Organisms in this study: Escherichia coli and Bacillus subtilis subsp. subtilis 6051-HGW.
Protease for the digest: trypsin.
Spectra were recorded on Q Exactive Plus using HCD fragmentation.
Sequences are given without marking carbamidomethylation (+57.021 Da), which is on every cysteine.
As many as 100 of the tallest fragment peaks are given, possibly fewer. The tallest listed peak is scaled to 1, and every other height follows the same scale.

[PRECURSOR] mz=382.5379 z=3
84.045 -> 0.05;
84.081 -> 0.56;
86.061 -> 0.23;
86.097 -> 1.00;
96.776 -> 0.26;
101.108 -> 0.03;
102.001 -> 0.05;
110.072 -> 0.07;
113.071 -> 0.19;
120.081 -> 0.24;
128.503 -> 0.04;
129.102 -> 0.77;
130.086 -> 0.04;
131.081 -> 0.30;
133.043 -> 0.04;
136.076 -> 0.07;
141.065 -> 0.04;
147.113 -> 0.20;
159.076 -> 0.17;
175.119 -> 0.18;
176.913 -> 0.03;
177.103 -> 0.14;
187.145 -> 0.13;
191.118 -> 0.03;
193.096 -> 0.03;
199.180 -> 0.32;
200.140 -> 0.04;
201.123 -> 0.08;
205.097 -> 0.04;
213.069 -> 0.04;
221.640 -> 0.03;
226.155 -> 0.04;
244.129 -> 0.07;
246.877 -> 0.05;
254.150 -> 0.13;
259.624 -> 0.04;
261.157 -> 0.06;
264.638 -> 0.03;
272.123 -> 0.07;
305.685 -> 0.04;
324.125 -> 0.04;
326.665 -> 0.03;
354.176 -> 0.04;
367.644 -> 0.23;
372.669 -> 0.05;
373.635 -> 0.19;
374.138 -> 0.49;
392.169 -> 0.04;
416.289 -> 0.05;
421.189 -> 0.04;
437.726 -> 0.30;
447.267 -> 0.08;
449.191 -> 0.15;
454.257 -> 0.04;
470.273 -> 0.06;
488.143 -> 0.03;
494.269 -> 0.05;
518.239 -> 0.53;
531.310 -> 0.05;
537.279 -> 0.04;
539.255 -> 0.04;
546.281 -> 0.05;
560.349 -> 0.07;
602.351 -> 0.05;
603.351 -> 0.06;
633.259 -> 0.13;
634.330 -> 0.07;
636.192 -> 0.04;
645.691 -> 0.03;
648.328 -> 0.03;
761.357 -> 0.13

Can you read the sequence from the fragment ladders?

The precursor appears at m/z 382.5379 with charge 3+; its neutral mass is 1144.592 Da.

y ions read from the C-terminal end; the starting point is water plus a proton (19.018):
y1 147.113: +128.095 = K
y2 261.157: +114.044 = N
y3 421.189: +160.032 = C(+57.02)
y4 518.239: +97.050 = P
y5 633.259: +115.020 = D
y6 761.357: +128.098 = K
The last y ion falls 384.24 short of MH+, which corresponds to residues not identified by this step

What the steps support is <gap 384.24>KDPCNK; they leave the rest open.

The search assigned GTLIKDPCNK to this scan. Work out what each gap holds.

GTLI accounts for the 384.24 gap (calc. 384.237).
The peptide's calculated mass is 1144.591 Da.

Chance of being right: 0.99
Peak identities:
y1: 147.113
y2: 261.157
y2(2+): 131.081
y3: 421.189
y4: 518.239
y4(2+): 259.624
y5: 633.259
y6: 761.357
y7(2+): 437.726
y8(2+): 494.269
b2: 159.076
y1-18: 129.102
y1-17: 130.086
y2-17: 244.129
y6-17(2+): 372.669
b2-18: 141.065
b3-18: 254.150
b6-18(2+): 305.685
immonium K-17: 84.081
immonium L/I: 86.097
immonium K: 101.108
immonium C(cam): 133.043
Apparently also in the isolation window: KAGNVAADGVIK, charge 3, m/z 381.56; its peaks: b2 200.140, y4 416.289, b5 470.273, y5 531.310, y6 602.351